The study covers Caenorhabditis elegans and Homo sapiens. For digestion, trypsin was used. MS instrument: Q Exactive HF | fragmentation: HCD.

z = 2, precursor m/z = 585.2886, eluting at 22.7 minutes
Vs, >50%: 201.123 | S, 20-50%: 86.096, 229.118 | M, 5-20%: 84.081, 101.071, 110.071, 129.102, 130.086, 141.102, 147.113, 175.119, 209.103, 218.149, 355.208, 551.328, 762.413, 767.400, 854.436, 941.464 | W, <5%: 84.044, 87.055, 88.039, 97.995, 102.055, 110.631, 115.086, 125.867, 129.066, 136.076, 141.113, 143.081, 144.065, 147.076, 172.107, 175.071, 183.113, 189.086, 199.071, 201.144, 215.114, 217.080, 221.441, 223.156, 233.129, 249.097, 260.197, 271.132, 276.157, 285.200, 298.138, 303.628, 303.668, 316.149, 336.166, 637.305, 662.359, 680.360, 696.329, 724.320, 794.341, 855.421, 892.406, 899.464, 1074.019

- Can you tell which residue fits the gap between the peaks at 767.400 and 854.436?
  The difference is 87.036, which corresponds to serine (S), residue mass 87.032.

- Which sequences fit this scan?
  #1 DLSSSEPVHAK, 0.90

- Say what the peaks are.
  E-H2O immonium (84.044); K-NH3 immonium (84.081); L/I immonium (86.096); a_1 (88.039); E immonium (102.055); H immonium (110.071); y_1-H2O (129.102); y_1-NH3 (130.086); int SS-CO (147.076); y_1 (147.113); int SS (175.071); int SE-CO (189.086); int SE-H2O (199.071); a_2 (201.123); int HA (209.103); int SE (217.080); y_2 (218.149); b_2 (229.118); b_3-H2O (298.138); b_3 (316.149); y_3 (355.208); y_5 (551.328); y_6-H2O (662.359); y_7 (767.400); y_8 (854.436); y_9 (941.464)

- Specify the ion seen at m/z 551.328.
  The peak at m/z 551.328 comes from y_5, that is, the last 5 residues (PVHAK), charge 1+.

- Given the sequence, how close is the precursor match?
  Calculated m/z: 585.2935; error: -8.3 ppm.

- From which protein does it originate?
  Nucleolar complex protein 3 homolog (NOC3L, Q8WTT2, Homo sapiens), residues 113 to 123.

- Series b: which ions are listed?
  b2 and b3.